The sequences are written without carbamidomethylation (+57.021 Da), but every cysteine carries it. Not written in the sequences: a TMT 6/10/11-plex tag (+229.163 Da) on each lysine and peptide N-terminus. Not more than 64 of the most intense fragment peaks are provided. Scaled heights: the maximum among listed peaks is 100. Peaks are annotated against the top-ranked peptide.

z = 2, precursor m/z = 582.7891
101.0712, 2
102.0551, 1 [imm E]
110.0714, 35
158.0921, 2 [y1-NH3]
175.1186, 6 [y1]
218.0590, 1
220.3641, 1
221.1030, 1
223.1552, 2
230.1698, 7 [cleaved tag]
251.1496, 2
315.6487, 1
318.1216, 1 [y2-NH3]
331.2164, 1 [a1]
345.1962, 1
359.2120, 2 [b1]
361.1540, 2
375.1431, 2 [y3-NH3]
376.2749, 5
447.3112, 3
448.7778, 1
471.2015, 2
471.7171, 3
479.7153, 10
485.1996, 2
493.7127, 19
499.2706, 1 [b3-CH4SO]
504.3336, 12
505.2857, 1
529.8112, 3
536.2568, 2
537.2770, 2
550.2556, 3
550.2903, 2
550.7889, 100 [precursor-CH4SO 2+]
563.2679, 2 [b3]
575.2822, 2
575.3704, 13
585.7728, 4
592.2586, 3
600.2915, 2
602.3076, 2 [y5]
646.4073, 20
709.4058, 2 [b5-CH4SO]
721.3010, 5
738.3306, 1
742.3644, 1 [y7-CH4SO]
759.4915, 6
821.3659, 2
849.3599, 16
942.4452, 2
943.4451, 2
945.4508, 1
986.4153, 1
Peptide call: EGM[Oxidation]PIGCR, probability 0.90
PTMs: oxidation on M3
Monoisotopic mass: 1163.5630 Da
Error: +0.6 ppm
Intensity explained: 39%
From protein: Large ribosomal subunit protein uL5 (rplE, A0A6P1ZE47)
Observed mass: 1163.564 Da
Order taken from the database: G2-M3, P4-C7
Probably co-isolated: DSCEQHLAAGAK [z=3] - 376.2749 = y1, 447.3112 = y2, 504.3336 = y3, 575.3704 = y4, 592.2586 = b3, 646.4073 = y5, 721.3010 = b4, 759.4915 = y6, 849.3599 = b5, 986.4153 = b6

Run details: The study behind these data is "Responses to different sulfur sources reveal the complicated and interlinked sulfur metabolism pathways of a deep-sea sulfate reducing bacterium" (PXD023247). Taxon: Oceanidesulfovibrio marinus. Experimental condition: run type: fraction series; strain: CS1; material: cells. The sample was digested using trypsin. Peptides were fragmented with HCD and the spectra were recorded on Q Exactive Plus.